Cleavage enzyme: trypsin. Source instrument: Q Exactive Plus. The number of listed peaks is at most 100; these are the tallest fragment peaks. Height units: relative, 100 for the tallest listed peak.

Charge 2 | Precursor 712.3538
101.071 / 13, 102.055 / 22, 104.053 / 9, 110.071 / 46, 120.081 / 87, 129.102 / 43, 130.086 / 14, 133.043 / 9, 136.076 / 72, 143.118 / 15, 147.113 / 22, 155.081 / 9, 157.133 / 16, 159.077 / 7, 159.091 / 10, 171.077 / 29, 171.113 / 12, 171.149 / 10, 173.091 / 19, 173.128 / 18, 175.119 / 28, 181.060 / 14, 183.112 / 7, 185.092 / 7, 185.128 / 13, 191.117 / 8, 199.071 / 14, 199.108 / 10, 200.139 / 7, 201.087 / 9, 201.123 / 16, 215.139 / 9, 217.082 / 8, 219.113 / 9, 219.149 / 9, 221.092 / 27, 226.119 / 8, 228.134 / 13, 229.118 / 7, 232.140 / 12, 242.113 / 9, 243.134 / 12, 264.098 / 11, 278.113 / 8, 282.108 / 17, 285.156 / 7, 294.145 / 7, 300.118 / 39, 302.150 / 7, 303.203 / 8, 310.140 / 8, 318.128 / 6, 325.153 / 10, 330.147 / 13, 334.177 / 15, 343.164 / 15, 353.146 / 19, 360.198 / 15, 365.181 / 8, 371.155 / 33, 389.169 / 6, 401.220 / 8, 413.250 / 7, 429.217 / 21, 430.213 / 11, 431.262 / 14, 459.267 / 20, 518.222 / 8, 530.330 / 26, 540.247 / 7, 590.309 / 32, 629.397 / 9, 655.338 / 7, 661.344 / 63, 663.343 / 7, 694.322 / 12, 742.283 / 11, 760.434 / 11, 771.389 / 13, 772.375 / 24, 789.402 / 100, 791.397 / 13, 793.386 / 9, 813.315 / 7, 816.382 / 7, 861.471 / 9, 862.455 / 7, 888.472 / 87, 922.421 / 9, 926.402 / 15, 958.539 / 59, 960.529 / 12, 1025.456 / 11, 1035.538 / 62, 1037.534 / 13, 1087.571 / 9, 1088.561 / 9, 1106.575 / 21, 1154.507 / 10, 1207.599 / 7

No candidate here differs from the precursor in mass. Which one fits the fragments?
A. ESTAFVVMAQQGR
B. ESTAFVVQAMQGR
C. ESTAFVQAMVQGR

The answer is C. b and y ions with a match: 10 for A, 10 for B and 13 for C.

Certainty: 99%
Ions assigned: y1 = 175.119; y2 = 232.140; y3 = 360.198; y4 = 459.267; y5 = 590.309; y6 = 661.344; y7 = 789.402; y8 = 888.472; y9 = 1035.538; y10 = 1106.575; b2 = 217.082; b3 = 318.128; b4 = 389.169; y7-NH3 = 772.375; b2-H2O = 199.071; b3-H2O = 300.118; b4-H2O = 371.155; b5-H2O = 518.222; b8-H2O = 816.382; a1 = 102.055; internal VQG = 285.156; internal VQAM = 430.213; imm(Q) = 101.071; imm(M) = 104.053; imm(F) = 120.081
Another precursor seems to contribute: YGIEPTMVVQGVK, charge 2, m/z 710.88; its peaks: y1 = 147.113; b2 = 221.092; y3 = 303.203; b3 = 334.177; y4 = 431.262; y5 = 530.330; y6 = 629.397; y7 = 760.434; y9 = 958.539